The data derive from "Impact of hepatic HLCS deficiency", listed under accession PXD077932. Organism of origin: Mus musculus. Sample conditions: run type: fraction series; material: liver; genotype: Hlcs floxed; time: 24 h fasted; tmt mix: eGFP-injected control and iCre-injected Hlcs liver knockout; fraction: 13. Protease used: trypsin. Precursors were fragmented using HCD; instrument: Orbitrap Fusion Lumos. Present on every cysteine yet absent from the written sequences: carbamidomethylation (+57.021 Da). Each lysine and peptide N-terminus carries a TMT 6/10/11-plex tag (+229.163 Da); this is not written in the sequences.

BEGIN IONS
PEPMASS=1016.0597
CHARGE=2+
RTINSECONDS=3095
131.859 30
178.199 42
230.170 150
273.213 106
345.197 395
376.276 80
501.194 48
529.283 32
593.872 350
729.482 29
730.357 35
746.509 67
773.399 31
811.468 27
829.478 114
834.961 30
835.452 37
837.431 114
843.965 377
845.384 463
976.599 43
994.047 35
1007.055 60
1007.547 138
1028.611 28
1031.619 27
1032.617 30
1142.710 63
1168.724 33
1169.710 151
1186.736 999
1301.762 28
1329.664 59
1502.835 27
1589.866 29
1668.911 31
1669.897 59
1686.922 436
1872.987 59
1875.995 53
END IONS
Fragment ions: whole tag (230.170), b1 (345.197), y1 (376.276), internal PSSND (501.194), b3 (529.283), y8++ (593.872), y4-NH3 (729.482), b5 (730.357), y4 (746.509), y13-H2O++ (834.961), y13-NH3++ (835.452), y13++ (843.965), b6 (845.384), y6 (976.599), prec-H2O++ (1007.055), prec-NH3++ (1007.547), y8-H2O (1168.724), y8-NH3 (1169.710), y8 (1186.736), y9 (1301.762), y11 (1502.835), y12 (1589.866), y13-H2O (1668.911), y13-NH3 (1669.897), y13 (1686.922)
Putative peptide: DPSSNDPLTETIRK [99%]
Precursor mass error: -0.1 ppm | Share of listed intensity explained: 83% | Cleavages seen: 8 of 13 | Observed mass: 2030.105 Da | Order taken from the database: S4-N5, P7-L8, T9-E10, T11-R13